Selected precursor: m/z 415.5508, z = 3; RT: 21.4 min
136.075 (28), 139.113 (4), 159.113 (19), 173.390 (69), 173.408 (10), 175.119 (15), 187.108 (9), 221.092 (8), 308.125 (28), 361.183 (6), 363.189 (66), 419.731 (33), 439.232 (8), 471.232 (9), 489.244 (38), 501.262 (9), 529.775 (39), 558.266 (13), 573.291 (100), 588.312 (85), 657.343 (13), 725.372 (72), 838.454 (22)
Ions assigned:
| m/z | ion |
|---|---|
| 175.119 | y1 +R |
| 361.183 | y3 +AD |
| 489.244 | y4 +Q |
| 588.312 | y5 +V |
| 725.372 | y6 +H |
| 363.189 | y6^2 |
| 838.454 | y7 +L |
| 419.731 | y7^2 |
| 501.262 | y8^2 +Y |
| 529.775 | y9^2 +G |
| 573.291 | y10^2 +S |
| 187.108 | b2 +VS |
| 657.343 | b6 |
| 471.232 | y4-H2O |
| 159.113 | a2 |
| 221.092 | internal GY |
| 308.125 | internal SGY |
| 136.075 | Imm-Y |
Suggested sequence: VSGYLHVQADR (99%)
Formula: C54H85N17O17 | Precursor mass error: -0.3 ppm | Share of listed intensity explained: 85% | Protein: Elongation factor Ts (tsf, A0A0D8FVW0) | Species: Ferrimicrobium acidiphilum | Order taken from the database: A9-D10

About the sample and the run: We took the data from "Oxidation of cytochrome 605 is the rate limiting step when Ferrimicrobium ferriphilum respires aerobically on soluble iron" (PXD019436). The sample material stems from Ferrimicrobium acidiphilum DSM 19497. Experimental condition: run type: fraction series; strain: DSM 19497; material: cells; fraction: basic reverse phase fraction 08. Digested with trypsin. The instrument was Orbitrap Fusion, and the fragmentation method was HCD.